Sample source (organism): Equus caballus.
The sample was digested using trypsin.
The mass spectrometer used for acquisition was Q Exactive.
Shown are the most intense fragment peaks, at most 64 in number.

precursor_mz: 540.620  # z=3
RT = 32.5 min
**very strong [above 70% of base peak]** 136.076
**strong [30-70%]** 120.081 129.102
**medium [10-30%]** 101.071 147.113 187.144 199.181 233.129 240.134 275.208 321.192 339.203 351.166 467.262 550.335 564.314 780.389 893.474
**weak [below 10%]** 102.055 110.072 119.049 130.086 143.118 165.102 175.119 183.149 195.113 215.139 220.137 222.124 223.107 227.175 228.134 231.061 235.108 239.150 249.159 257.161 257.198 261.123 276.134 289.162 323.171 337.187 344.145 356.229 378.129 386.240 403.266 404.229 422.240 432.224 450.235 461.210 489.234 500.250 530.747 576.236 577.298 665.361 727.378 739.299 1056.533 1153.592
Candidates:
  [-17.0265]-QKVQPYLDDFQKK, probability 99%
Modified residues: cyclisation to pyroglutamate on the N-terminus
Formula: C75H114N18O22
Cleavages seen: 11 of 12
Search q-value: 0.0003
Precursor neutral mass: 1618.838 Da
Order taken from the database: Q1-K2
Assignments: Q immonium 101.071, F immonium 120.081, y1-H2O 129.102, y1-NH3 130.086, Y immonium 136.076, y1 147.113, b2-H2O 222.124, b2-NH3 223.107, internal-VQ 228.134, internal-DD 231.061, internal-PY-CO 233.129, b2 240.134, internal-QK 257.161, y2-H2O 257.198, internal-PY 261.123, y2 275.208, internal-FQ 276.134, b3-H2O 321.192, b3 339.203, internal-LDD 344.145, internal-KVQ 356.229, internal-DDF 378.129, y3-NH3 386.240, y3 403.266, internal-FQK 404.229, b4-NH3 450.235, b4 467.262, internal-PYLD 489.234, y4 550.335, b5 564.314, y9++ 577.298, y5 665.361, b6 727.378, y6 780.389, y7 893.474, y8 1056.533, y9 1153.592